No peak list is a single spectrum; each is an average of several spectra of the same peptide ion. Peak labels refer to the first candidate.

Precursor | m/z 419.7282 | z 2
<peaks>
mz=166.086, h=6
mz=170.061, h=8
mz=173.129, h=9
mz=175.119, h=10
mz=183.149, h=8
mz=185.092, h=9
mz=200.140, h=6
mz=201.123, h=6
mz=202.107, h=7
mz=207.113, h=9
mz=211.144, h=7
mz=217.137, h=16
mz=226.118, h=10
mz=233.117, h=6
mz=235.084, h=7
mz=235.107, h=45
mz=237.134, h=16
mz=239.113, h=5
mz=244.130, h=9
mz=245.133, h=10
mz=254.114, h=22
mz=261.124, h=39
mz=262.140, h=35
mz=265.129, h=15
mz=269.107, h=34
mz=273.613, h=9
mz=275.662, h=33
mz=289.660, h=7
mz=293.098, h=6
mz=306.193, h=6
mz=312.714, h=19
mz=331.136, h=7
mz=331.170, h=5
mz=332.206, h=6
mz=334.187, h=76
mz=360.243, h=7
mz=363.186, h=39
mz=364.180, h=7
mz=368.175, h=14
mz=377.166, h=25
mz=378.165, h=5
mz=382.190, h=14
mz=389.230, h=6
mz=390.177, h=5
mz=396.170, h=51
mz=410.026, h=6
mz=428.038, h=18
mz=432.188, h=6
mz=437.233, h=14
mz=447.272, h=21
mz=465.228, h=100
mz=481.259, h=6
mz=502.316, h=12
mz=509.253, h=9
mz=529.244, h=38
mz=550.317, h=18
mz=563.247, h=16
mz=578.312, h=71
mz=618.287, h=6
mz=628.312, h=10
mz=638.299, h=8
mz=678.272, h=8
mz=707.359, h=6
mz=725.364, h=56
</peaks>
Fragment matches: 529.24 y4 | 628.31 y5 | 725.36 y6 | 363.19 y6++ | 211.14 b2 | 447.27 b4 | 578.31 b5 | 289.66 b5++ | 707.36 y6-H2O | 183.15 a2 | 550.32 a5 | 334.19 internal-PVH | 368.18 internal-VHM | 382.19 internal-HMI | 465.23 internal-PVHM | 481.26 internal-VHMI
Best candidate: IPVHMIE
Assignment confidence: firm
Mods: none
Molecular formula: C38H63N9O10S
Share of listed intensity explained: 44%
From protein: RNA polymerase sigma factor RpoD (rpoD, P00579)
Residues: 452-458
Order taken from the database: I6-E7

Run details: The biological source of the sample is Escherichia coli. Method used for fragmentation: HCD.